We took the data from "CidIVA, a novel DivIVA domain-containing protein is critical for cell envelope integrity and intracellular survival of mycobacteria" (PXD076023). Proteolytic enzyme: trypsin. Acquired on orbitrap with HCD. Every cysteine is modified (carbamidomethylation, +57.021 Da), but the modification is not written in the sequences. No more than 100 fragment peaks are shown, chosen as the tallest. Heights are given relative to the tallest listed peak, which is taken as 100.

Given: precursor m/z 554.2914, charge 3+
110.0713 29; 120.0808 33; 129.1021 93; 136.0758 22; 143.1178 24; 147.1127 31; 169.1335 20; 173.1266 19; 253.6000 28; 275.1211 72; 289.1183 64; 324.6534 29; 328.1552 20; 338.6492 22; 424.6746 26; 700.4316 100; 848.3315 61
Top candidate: AHHCAVDGLGGVNLIK (good, 90%)
Mods: only the fixed ones | Chemical formula: C71H117N23O21S | Measured neutral mass: 1659.852 Da
Peak assignments:
147.1127,y1
700.4316,y7
253.6000,b4++
289.1183,b5++
338.6492,b6++
848.3315,b8
424.6746,b8++
129.1021,y1-H2O
328.1552,b3-H2O
275.1211,internal HH
110.0713,H immonium